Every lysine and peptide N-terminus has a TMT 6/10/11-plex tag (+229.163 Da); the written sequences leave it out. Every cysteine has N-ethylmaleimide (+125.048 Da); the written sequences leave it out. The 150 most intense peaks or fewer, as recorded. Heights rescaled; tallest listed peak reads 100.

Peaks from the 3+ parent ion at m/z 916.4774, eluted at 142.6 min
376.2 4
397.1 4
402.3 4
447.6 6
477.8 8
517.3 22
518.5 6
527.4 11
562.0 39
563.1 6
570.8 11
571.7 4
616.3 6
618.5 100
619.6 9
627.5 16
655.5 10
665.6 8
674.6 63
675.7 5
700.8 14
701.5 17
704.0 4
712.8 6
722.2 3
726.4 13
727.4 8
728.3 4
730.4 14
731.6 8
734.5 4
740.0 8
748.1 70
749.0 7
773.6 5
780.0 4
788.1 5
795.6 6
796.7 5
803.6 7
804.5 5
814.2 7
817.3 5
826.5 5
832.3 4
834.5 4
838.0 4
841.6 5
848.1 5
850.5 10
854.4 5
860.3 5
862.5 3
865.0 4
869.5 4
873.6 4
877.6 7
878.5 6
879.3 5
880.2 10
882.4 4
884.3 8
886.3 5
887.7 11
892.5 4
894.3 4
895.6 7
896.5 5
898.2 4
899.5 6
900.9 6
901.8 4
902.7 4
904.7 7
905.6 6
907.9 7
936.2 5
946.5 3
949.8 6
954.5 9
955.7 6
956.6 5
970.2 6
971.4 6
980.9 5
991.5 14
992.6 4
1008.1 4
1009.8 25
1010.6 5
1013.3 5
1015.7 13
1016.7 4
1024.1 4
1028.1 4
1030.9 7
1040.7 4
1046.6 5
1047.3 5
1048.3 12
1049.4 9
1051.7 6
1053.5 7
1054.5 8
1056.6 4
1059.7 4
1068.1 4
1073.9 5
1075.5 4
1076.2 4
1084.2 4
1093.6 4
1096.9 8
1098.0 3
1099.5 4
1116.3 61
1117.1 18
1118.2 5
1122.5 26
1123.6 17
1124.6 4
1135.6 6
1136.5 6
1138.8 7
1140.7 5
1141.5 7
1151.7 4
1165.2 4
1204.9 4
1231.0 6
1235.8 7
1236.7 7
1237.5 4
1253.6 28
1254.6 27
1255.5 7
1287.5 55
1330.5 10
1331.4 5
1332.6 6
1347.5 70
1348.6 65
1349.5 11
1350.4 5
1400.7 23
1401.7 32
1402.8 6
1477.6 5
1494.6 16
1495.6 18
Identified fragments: 402.3 -> y3, 477.8 -> b6 2+, 517.3 -> y4, 518.5 -> y4 13C, 527.4 -> b3, 570.8 -> b8 2+, 616.3 -> y5, 627.5 -> a4 or b9 2+, 655.5 -> b4, 674.6 -> y12 2+, 726.4 -> b5, 727.4 -> b5 13C, 730.4 -> y6, 731.6 -> y6 13C, 748.1 -> y13 2+, 850.5 -> b13 2+, 954.5 -> b6, 955.7 -> b6 13C, 991.5 -> y8, 992.6 -> y8 13C, 1009.8 -> b16 2+, 1048.3 -> y9, 1049.4 -> y9 13C, 1053.5 -> b7, 1116.3 -> b18 2+, 1122.5 -> b8-H2O, 1140.7 -> b8, 1253.6 -> b9, 1254.6 -> b9 13C, 1287.5 -> b21 2+, 1330.5 -> y12-NH3, 1331.4 -> y12-NH3 13C, 1347.5 -> y12, 1348.6 -> y12 13C, 1400.7 -> b10, 1494.6 -> y13, 1495.6 -> y13 13C
Proposed peptide: LIAQACVSIFPDSGNFNVDNIR
Confidence: almost certain, 99%
Modified residues: only the fixed ones
Elemental formula: C119[13C]4H192N31[15N]O37S
Theoretical neutral mass: 2746.3951 Da
Share of listed intensity explained: 49%
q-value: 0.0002
Protein match: T-complex protein 1 subunit theta (Cct8, P42932)
Position in protein: 182-203
Precursor neutral mass: 2746.410 Da

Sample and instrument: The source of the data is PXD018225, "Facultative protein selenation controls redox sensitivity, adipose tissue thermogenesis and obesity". Derived from Mus musculus. Proteins were proteolysed with trypsin. Instrument used: LTQ Orbitrap Velos. Fragmentation used: CID. The fragment scans are low resolution (about ±0.5 m/z).